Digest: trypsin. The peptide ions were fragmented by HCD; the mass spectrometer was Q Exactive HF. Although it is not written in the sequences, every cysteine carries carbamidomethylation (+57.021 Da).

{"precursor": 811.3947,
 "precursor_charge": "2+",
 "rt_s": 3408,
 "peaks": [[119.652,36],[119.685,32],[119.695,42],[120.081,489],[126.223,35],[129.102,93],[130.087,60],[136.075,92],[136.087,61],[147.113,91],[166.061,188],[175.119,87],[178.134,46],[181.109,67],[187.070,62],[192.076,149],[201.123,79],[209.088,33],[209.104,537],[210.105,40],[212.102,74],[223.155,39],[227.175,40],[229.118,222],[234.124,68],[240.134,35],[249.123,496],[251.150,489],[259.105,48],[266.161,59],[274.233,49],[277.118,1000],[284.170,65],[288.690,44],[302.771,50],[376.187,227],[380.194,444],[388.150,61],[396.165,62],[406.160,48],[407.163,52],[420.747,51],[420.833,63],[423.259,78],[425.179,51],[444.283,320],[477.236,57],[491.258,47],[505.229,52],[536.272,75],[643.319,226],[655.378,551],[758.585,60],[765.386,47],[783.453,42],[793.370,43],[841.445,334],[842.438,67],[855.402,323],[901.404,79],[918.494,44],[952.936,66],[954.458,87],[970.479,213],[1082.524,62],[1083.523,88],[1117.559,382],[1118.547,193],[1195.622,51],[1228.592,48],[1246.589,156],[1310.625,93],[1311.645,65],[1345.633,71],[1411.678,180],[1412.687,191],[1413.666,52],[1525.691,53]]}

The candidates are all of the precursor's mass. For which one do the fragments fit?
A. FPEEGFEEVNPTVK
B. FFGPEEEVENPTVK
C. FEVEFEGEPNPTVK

Answer C: FEVEFEGEPNPTVK.

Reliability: almost certain, 99%
Peaks accounted for:
y1	147.11
y4	444.28
y6	655.38
y8	841.45
y9	970.48
y10	1117.56
y11	1246.59
b2	277.12
b3	376.19
b4	505.23
y1-H2O	129.10
y1-NH3	130.09
y9-NH3++	477.24
y11-H2O	1228.59
b2-H2O	259.11
a2	249.12
int EG	187.07
int TV	201.12
int PN	212.10
int EV	229.12
int EFE-H2O	388.15
int EFE	406.16
imm. F	120.08